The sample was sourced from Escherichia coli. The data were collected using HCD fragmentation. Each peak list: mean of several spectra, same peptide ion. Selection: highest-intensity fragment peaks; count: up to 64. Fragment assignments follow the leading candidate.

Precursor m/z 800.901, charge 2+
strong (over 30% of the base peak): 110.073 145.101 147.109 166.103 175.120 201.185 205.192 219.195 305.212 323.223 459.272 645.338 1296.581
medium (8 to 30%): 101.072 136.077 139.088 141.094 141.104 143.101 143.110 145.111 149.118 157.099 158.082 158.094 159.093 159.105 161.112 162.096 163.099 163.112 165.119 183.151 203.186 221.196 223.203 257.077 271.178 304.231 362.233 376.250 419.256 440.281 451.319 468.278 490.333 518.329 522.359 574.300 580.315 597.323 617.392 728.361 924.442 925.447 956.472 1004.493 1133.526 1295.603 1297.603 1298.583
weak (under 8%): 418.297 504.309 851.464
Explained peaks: Y immonium = 136.077, y(1)-NH3 = 158.094, y(1) = 175.120, y(2)-NH3 = 271.178, whole tag = 305.212, a(1) = 440.281, y(4) = 459.272, b(1) = 468.278, y(5) = 574.300, b(2) = 597.323, y(6) = 645.338, b(3) = 728.361, b(5) = 956.472, y(9) = 1004.493, y(10) = 1133.526, b(9)-H2O = 1295.603, b(9)-NH3 = 1296.581, b(9)-NH3 M+1 = 1297.603
Top hit: [+304.2054]-YEMIDAN[+0.9840]GNLR 99%
Formula: C61[13C]7H109N18[15N]O23S
Monoisotopic mass: 1599.7870 Da
Backbone bonds with an ion: 7 of 10
From protein: 1,4-alpha-glucan branching enzyme GlgB (glgB, P07762)
Organism: Escherichia coli
Order not shown by the fragments: I4-D5, G8-L10